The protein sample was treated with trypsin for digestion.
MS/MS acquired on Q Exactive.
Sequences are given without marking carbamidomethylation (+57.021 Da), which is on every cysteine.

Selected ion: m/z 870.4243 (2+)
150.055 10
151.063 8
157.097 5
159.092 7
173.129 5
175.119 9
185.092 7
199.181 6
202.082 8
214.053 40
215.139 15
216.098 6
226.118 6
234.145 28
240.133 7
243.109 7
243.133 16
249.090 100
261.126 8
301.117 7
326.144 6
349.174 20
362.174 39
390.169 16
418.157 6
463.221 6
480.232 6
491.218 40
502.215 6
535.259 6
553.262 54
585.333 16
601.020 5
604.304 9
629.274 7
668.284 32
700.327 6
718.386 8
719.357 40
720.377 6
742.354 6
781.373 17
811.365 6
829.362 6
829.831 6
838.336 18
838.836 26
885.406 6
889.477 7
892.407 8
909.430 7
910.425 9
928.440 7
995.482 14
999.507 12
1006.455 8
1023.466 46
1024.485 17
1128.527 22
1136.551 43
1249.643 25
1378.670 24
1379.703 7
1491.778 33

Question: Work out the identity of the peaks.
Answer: {"y2+ +SK": 234.145, "y3+ +D": 349.174, "y5+ +GF": 553.262, "y6+ +D": 668.284, "y7+ +L": 781.373, "y8+ +Q": 909.430, "y9+ +N": 1023.466, "y10+ +L": 1136.551, "y11+ +L": 1249.643, "y12+ +E": 1378.670, "y13+ +L": 1491.778, "b2+ +TM[Oxidation]": 249.090, "b3+ +L": 362.174, "b4+ +E": 491.218, "b5+ +L": 604.304, "y5-H2O+": 535.259, "y8-NH3+": 892.407, "y9-NH3+": 1006.455, "b2-CH4SO+": 185.092, "a4+": 463.221, "int(LE-CO)": 215.139, "int(NQ)": 243.109, "int(LE)": 243.133, "int(M[Oxidation]L)": 261.126, "int(M[Oxidation]LE)": 390.169}

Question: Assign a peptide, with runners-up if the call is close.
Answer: TM[Oxidation]LELLNQLDGFDSK - probable

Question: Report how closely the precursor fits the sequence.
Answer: The mass error is -6.1 ppm, as the calculated m/z is 870.4297.

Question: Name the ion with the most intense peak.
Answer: m/z 249.090 is identified as b2+, representing the first 2 residues (TM), charge 1+.

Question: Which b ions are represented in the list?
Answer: b2, b3, b4 and b5.